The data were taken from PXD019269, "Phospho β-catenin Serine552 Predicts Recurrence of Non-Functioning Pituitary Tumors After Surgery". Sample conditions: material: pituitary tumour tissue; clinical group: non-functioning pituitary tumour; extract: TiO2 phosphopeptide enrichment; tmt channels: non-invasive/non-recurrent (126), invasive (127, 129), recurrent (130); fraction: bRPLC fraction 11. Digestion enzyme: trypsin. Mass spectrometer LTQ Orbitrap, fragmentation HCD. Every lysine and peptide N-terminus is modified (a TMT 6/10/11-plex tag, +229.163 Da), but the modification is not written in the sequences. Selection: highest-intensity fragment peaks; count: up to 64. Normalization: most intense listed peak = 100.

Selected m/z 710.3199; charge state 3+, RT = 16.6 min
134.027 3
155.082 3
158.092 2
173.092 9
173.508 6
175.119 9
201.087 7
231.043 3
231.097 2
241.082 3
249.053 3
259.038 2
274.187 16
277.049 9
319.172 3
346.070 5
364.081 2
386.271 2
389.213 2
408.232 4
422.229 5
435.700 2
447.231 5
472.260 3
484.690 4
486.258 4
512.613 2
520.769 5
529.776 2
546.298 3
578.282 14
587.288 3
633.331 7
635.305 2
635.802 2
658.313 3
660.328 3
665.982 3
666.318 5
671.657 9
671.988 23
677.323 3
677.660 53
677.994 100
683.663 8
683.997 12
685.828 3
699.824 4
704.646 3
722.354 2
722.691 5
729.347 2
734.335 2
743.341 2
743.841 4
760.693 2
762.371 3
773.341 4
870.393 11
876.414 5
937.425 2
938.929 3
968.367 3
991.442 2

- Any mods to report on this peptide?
  Yes. On the peptide: phosphorylation on S8.

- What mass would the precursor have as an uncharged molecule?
  Subtract 1.00728 from the m/z and multiply the result by 3: 2127.938 Da.

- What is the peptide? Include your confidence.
  RPSGSEQS(+79.97)DNESVQSGR (very strong)

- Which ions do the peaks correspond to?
  158.092 y1-NH3
175.119 y1
319.172 y3
386.271 b1
422.229 b6²⁺
447.231 y4
486.258 b7²⁺
520.769 b8-H3PO4²⁺
546.298 y5
578.282 b9-H3PO4²⁺
633.331 y6
635.305 b10-H3PO4²⁺
635.802 b10-H3PO4²⁺ 13C
677.660 parent-H3PO4³⁺
677.994 parent-H3PO4³⁺ 13C
699.824 b11-H3PO4²⁺
704.646 parent-NH3³⁺
743.341 b12-H3PO4²⁺
743.841 b12-H3PO4²⁺ 13C
762.371 y7
876.414 y8
991.442 y9

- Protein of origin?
  RNA polymerase-associated protein CTR9 homolog (CTR9, Q6PD62), residues 1095 to 1111.

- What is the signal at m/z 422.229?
  You are looking at b6²⁺ at m/z 422.229, which corresponds to the first 6 residues (RPSGSE), charge 2+.

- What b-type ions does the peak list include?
  b1, b6 and b7.